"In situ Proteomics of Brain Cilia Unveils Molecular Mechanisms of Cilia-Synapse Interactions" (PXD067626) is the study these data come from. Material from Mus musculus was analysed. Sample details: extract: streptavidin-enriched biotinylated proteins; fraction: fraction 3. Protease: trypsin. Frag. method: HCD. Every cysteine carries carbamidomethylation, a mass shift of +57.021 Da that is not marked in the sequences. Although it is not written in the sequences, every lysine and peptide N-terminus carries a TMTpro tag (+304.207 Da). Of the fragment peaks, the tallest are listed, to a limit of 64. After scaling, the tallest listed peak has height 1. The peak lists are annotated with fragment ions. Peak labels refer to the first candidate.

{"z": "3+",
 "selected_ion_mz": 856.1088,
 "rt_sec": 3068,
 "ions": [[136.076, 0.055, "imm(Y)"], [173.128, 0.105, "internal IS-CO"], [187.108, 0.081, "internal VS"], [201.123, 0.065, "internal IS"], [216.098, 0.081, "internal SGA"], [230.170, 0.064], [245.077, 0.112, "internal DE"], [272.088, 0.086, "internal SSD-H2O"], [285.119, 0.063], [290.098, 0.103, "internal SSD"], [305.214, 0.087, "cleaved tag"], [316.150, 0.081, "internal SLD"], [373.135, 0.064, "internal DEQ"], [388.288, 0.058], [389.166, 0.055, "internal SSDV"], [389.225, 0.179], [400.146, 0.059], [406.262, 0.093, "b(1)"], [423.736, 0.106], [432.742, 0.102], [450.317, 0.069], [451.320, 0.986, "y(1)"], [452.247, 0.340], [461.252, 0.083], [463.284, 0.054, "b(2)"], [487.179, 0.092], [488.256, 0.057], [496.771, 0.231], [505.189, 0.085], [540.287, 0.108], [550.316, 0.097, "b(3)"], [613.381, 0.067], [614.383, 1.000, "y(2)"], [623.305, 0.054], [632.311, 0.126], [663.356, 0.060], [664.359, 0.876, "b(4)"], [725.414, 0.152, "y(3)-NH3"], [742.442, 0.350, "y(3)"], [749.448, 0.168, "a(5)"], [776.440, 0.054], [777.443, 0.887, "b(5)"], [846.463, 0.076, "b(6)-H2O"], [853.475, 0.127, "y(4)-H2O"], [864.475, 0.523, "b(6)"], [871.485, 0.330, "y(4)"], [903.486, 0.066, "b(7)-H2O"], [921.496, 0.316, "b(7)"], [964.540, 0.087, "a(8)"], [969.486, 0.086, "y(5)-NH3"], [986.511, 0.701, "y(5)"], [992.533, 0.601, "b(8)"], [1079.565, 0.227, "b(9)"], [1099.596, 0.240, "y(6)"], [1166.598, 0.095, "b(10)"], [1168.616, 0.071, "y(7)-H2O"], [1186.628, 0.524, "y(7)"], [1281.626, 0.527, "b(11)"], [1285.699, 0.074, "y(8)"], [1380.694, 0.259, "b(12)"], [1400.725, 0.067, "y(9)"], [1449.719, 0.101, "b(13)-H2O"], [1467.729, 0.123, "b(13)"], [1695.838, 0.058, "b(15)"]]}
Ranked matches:
1. TGSNISGASSDVSLDEQYK (99%)
Mods: only the fixed ones | Monoisotopic mass: 2565.3055 Da | Mass error: -0.4 ppm | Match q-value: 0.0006 | Protein match: Oxysterol-binding protein 1 (Osbp, Q3B7Z2) | Residues: 375-393